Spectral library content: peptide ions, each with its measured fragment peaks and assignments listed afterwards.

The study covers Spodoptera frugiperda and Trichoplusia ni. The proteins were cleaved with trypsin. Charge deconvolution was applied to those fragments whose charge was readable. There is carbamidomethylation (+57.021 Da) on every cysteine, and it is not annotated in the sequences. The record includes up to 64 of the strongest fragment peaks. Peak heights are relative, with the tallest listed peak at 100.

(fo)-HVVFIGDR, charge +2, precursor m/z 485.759
120.080 7 immonium F
129.103 17
136.075 6
141.065 1
146.124 1
147.113 2
156.113 1
158.092 2 y1-NH3
166.061 44 b1
171.113 22
173.090 1
175.119 27 y1
178.213 9
181.097 8
183.149 2
196.898 1
199.108 10
201.125 1
203.103 3
204.135 2
209.139 3
237.134 14 a2
240.097 3
240.134 5
244.093 2
247.119 6 b2-H2O
247.145 2
261.157 3
263.139 1
265.129 33 b2
271.179 2
288.202 6
310.140 5
318.193 2
330.141 2 y3-NH3
336.204 2 a3
347.168 2 y3
355.127 2
364.198 7 b3
369.224 2
401.287 16
408.226 2
460.253 9 y4
471.760 6
502.332 2
511.266 2 b4
516.318 11
571.237 3
607.322 46 y5
615.414 3
627.343 5
644.370 26
706.389 69 y6
712.474 32
755.396 6
773.418 58
805.446 16
812.437 2
815.431 2
830.437 5
856.457 7
874.464 100
884.448 7
952.499 25
Certainty: 90%

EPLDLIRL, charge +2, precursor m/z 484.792
120.081 5
127.014 5
144.055 5
147.195 6
147.391 9
147.420 10
168.270 7
171.793 6
178.133 37
181.097 10
201.123 10 int(LD-CO)
201.817 7
209.093 38 b2-H2O
215.473 8
225.099 24
229.118 11 int(LD)
287.435 8
288.204 40 y2
325.202 12
328.542 9
401.289 39 y3
437.204 32 b4-H2O
448.799 27
514.372 53 y4
629.399 100 y5
742.485 51 y6
Certainty: 99%

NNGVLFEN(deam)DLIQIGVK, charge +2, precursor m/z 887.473
120.081 4 immonium F
129.102 20 y1-H2O
147.113 4 y1
159.091 5
175.119 5
190.878 5
195.502 5
201.123 5
208.296 4
211.143 7
212.067 8 b2-NH3
212.305 5
213.093 5
229.094 85 b2
244.490 5
254.148 5
261.156 6
267.585 4
269.089 18 b3-NH3
271.142 6 int(NGV)
286.115 100 b3
303.203 21 y3
322.151 5
340.162 19
344.147 7 int(N(deam)DL)
357.189 24 a4
385.184 26 b4
416.287 10 y4
527.318 6 y5-NH3
544.345 24 y5
568.258 6
586.362 8
770.520 19 y7
885.548 9 y8
974.486 7
1000.572 64 y9
1111.608 6 y10-H2O
1129.611 60 y10
1276.673 57 y11
1306.621 8
1389.778 44 y12
1405.715 6
Certainty: 99%